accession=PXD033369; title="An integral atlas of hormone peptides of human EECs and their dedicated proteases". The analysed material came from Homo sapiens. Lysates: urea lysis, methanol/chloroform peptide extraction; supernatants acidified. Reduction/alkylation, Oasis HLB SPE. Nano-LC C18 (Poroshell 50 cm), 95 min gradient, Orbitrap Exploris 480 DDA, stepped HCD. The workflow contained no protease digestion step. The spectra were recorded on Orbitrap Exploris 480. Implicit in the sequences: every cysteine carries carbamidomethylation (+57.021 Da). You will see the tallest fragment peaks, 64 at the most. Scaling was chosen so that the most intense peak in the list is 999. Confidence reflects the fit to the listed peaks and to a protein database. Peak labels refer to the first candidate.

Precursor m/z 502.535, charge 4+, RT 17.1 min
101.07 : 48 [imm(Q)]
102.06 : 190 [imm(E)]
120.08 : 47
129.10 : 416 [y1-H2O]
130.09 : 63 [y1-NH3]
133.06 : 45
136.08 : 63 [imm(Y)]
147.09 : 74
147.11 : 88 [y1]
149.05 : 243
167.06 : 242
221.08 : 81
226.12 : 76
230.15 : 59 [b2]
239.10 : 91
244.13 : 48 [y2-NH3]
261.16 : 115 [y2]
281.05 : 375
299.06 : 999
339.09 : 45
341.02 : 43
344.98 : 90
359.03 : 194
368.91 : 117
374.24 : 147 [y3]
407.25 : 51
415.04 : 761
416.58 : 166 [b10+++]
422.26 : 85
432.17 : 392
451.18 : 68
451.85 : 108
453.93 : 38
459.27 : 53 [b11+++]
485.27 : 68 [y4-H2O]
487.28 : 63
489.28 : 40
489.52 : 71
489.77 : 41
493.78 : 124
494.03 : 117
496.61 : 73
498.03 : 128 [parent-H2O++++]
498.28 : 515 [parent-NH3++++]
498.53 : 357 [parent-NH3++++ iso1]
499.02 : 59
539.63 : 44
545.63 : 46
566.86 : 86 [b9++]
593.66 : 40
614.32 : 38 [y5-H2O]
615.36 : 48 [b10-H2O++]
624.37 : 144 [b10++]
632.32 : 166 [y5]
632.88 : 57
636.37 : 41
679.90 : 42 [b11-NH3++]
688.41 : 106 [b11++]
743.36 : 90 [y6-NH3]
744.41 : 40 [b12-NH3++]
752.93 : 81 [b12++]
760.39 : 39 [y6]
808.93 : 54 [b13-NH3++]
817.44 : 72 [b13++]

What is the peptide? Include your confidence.
TKKIKEKYIDQEELNK (0.99)